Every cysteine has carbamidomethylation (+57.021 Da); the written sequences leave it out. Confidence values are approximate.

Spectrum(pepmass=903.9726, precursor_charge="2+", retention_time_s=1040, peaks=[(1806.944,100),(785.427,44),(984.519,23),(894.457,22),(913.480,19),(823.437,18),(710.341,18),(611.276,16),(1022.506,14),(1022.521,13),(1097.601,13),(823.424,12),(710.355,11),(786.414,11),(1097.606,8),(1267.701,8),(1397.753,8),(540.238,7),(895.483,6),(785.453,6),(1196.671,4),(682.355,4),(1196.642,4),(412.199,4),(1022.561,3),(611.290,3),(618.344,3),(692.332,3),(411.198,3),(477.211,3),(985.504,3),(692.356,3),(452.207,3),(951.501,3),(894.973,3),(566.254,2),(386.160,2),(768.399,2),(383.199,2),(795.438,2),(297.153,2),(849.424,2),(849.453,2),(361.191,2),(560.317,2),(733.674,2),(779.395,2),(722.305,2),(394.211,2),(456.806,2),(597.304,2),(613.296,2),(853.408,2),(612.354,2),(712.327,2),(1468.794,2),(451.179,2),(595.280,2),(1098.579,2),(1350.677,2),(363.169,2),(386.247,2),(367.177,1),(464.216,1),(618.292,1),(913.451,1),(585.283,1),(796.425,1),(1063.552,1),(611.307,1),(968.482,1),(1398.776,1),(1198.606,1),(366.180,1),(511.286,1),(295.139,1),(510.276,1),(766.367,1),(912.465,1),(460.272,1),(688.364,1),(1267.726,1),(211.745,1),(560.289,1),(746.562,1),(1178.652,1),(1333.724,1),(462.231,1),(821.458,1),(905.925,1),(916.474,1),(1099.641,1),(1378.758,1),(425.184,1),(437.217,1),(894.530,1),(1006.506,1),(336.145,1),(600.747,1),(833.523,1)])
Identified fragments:
ion	m/z
y5	560.32
y7	688.36
y8	785.43
y9	913.48
y10	984.52
y11	1097.61
y12	1196.67
y13	1267.70
b6	411.20
b7	540.24
b8	611.28
b9	710.34
b10	823.44
b11	894.46
b12	1022.52
y8-NH3	768.40
y9-H2O	895.48
y12-H2O	1178.65
y14-H2O	1378.76
b9-H2O	692.33
a6	383.20
a10	795.44
parent-H2O^2+	894.97
parent	1806.94
int. AQP	297.15
Peptide matches:
1. GGGPAAEAVLAQPAGTVQGR (0.90)
PTMs: none
Formula: C76H127N25O26
Calculated mass: 1805.9384 Da
Source protein: Phosphoenolpyruvate carboxylase (ppc, Q9A871)
Residues: 620-639
Residues whose order the peaks leave open: G1-A6, A14-G15, T16-R20

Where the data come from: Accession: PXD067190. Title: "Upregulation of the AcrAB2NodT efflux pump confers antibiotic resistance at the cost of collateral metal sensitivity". The sample analysed here came from Caulobacter vibrioides. The sample: material: whole cells (total protein fraction). Proteolytic enzyme: trypsin. The experiment used timsTOF Pro as its mass spectrometer.